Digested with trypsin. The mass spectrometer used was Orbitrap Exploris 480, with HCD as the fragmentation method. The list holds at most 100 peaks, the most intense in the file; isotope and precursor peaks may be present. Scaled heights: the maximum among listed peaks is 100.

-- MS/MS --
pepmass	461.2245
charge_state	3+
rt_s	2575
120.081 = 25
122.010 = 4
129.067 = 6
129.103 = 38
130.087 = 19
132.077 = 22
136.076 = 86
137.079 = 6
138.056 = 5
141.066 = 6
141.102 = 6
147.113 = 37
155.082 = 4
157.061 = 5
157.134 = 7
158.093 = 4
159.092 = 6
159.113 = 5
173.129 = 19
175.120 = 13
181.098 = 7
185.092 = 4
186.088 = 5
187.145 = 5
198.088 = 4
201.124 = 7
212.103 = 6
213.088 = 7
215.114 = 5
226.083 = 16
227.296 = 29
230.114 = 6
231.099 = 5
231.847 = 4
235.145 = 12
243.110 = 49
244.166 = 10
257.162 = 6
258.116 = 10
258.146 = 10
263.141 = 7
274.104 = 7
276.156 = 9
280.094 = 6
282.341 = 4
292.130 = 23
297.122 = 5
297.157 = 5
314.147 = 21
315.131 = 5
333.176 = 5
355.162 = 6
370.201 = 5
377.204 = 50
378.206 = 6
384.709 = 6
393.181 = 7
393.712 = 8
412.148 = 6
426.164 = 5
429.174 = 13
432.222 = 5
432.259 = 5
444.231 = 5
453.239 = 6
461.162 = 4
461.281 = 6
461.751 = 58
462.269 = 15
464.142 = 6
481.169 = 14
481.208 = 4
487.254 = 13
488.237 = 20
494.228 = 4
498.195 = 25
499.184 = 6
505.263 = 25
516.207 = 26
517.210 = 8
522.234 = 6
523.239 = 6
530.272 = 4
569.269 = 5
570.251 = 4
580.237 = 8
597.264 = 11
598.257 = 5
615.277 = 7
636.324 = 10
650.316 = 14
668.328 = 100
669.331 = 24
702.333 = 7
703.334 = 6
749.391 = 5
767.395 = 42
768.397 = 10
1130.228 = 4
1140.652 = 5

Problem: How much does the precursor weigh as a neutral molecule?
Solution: From (m/z − 1.00728) × 3 we get 1380.652 Da.

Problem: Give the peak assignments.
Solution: 147.11 (y1 +K) | 276.16 (y2 +E) | 377.20 (y3 +T) | 505.26 (y4 +Q) | 668.33 (y5 +Y) | 767.40 (y6 +V) | 243.11 (b2 +NQ) | 314.15 (b3 +A) | 429.17 (b4 +D) | 516.21 (b5 +S) | 615.28 (b6 +V) | 129.10 (y1-H2O) | 130.09 (y1-NH3) | 258.15 (y2-H2O) | 487.25 (y4-H2O) | 488.24 (y4-NH3) | 650.32 (y5-H2O) | 749.39 (y6-H2O) | 226.08 (b2-NH3) | 297.12 (b3-NH3) | 412.15 (b4-NH3) | 498.20 (b5-H2O) | 499.18 (b5-NH3) | 597.26 (b6-H2O) | 215.11 (a2) | 212.10 (int QT-H2O) | 213.09 (int TE-H2O) | 230.11 (int QT) | 231.10 (int TE) | 235.15 (int VY-CO) | 263.14 (int VY) | 274.10 (int ADS) | 292.13 (int YQ) | 315.13 (int QAD) | 393.18 (int YQT) | 136.08 (Imm-Y) | 137.08 (Imm-Y isotope) | 378.21 (y3 isotope) | 517.21 (b5 isotope) | 669.33 (y5 isotope) | 768.40 (y6 isotope)

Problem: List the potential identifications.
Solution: NQADSVVYQTEK (99%)

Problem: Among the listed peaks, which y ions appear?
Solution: y1, y2, y3, y4, y5 and y6.

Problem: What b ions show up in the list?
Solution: b2, b3, b4, b5 and b6.

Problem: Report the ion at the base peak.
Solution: At m/z 668.328: y5, corresponding to the last 5 residues (YQTEK), charge 1+.